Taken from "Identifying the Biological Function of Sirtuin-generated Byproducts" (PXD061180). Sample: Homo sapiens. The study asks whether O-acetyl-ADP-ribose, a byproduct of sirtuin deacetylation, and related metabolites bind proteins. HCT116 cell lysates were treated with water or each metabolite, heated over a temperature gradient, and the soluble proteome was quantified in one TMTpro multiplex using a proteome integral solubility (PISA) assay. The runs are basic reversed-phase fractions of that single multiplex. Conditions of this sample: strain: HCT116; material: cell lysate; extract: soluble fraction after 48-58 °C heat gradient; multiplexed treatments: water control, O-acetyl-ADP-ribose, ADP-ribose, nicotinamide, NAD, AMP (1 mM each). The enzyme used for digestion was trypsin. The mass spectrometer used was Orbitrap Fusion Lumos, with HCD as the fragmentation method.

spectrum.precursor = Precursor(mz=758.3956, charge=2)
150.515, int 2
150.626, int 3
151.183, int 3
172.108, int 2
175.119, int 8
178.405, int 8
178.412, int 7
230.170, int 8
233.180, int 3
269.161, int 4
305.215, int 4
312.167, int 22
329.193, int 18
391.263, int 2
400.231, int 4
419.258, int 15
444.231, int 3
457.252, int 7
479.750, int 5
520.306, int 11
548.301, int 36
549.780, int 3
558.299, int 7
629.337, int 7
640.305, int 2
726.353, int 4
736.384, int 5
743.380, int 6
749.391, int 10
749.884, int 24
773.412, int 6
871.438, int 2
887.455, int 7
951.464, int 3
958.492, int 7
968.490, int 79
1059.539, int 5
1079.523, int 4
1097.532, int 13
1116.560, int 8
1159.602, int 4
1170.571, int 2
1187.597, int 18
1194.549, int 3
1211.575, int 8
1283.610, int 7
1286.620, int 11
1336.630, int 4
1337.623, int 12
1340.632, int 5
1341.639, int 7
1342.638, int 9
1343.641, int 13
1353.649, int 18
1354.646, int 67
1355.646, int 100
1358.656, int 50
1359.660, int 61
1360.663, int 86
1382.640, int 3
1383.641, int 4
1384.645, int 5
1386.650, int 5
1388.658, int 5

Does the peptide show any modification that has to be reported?
Yes (a TMTpro tag on the N-terminus).

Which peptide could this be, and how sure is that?
[+304.2071]-NEPQNATGAPGR
How sure: near certain, 99%

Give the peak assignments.
y1	175.119
whole tag	305.215
y3-17	312.167
y3	329.193
a1	391.263
y4	400.231
b1	419.258
y5	457.252
a2	520.306
b2	548.301
y6	558.299
y7	629.337
y8-17	726.353
y8	743.380
parent-18^2+	749.391
parent-17^2+	749.884
b4	773.412
y9	871.438
b5	887.455
y10-17	951.464
b6	958.492
y10	968.490
b7	1059.539
y11-18	1079.523
y11	1097.532
b8	1116.560
a9	1159.602
b9-17	1170.571
b9	1187.597

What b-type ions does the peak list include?
b1, b2, b4, b5, b6, b7, b8 and b9.

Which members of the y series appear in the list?
y1, y3, y4, y5, y6, y7, y8, y9, y10 and y11.

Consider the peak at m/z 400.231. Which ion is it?
That's y4 at m/z 400.231, in other words the last 4 residues (APGR), charge 1+.